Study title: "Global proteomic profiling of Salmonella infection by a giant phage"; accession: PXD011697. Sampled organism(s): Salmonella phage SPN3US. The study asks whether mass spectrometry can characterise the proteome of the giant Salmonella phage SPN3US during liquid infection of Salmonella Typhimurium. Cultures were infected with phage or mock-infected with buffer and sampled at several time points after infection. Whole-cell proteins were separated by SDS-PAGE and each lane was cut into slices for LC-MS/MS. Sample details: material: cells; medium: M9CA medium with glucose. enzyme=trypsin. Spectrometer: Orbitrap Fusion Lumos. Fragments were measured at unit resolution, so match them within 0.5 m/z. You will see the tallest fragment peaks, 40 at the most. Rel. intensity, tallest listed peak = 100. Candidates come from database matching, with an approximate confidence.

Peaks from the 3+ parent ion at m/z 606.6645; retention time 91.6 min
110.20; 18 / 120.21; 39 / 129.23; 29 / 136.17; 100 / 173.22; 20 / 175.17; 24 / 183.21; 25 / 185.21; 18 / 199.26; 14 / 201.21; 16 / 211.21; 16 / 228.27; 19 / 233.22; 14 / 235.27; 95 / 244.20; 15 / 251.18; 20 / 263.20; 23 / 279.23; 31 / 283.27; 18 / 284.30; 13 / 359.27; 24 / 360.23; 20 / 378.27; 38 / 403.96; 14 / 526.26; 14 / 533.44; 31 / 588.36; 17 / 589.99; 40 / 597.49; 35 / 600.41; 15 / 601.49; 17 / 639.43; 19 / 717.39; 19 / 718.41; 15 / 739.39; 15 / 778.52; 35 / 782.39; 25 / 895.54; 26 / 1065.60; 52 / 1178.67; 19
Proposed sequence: YVDYVLGILK[Carbamidomethyl]AYSTR
Estimated confidence: low, 45%
Alternative assignments: YVDYVLGIIK[Carbamidomethyl]AYSTR (low, 45%)
Precursor neutral mass: 1816.972 Da
What each peak is (top candidate):
110.20; 18 "n/a" / 120.21; 39 "n/a" / 129.23; 29 "n/a" / 136.17; 100 "Imm-Y" / 173.22; 20 "n/a" / 175.17; 24 "y1" / 183.21; 25 "n/a" / 185.21; 18 "n/a" / 199.26; 14 "n/a" / 201.21; 16 "n/a" / 211.21; 16 "n/a" / 228.27; 19 "n/a" / 233.22; 14 "n/a" / 235.27; 95 "a2" / 244.20; 15 "n/a" / 251.18; 20 "n/a" / 263.20; 23 "b2" / 279.23; 31 "n/a" / 283.27; 18 "n/a" / 284.30; 13 "n/a" / 359.27; 24 "n/a" / 360.23; 20 "n/a" / 378.27; 38 "b3" / 403.96; 14 "n/a" / 526.26; 14 "y4" / 533.44; 31 "y9^2+" / 588.36; 17 "n/a" / 589.99; 40 "y10^2+" / 597.49; 35 "y5" / 600.41; 15 "n/a" / 601.49; 17 "n/a" / 639.43; 19 "y11^2+" / 717.39; 19 "n/a" / 718.41; 15 "n/a" / 739.39; 15 "n/a" / 778.52; 35 "y13^2+" / 782.39; 25 "y6" / 895.54; 26 "y7" / 1065.60; 52 "y9" / 1178.67; 19 "y10"